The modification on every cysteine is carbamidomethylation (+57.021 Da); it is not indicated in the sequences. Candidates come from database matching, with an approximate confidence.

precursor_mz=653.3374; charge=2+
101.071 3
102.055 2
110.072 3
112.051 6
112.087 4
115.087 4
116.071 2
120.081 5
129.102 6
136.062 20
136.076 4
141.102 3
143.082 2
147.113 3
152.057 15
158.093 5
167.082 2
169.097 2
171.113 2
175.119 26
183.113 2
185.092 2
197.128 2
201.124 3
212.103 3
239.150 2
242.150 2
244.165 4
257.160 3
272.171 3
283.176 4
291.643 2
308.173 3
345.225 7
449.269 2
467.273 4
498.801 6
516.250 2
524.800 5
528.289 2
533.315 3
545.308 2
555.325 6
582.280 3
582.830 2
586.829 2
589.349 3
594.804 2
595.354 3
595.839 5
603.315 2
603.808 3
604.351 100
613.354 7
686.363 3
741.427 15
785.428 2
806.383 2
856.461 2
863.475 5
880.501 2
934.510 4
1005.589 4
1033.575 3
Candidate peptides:
#1 AAS[Phospho]VRPVAEAVR | very high, 99%
Modified residues: phosphorylation on S3 | Molecular formula: C52H93N18O19P | Calculated monoisotopic mass: 1304.6602 Da | Intensity explained: 56%
Peak identities: 102.055 (imm. E); 112.087 (imm. R-NH3); 115.087 (a2+); 143.082 (b2+); 158.093 (y1-NH3+); 171.113 (internal-VA); 175.119 (y1+); 197.128 (internal-PV); 212.103 (b3-H3PO4+); 257.160 (y2-NH3+); 345.225 (y3+); 449.269 (y8++); 467.273 (b5-H3PO4+); 498.801 (y9++); 533.315 (y10-H3PO4++); 545.308 (y5+); 604.351 (precursor-H3PO4++); 741.427 (y7+); 863.475 (b9-H3PO4+); 880.501 (y8-NH3+); 934.510 (b10-H3PO4+); 1033.575 (b11-H3PO4+)

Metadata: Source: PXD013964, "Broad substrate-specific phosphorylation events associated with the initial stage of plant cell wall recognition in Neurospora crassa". The origin of the sample is Neurospora crassa. Recorded for this sample: strain: FGSC 2489; genotype: wild type; medium: Vogel's salts, pre-grown on 2% sucrose; treatment: cellobiose; dose: 0.5%; time: 2 minute; extract: IMAC phosphopeptide enrichment. Enzyme: trypsin. Spectra from Q Exactive.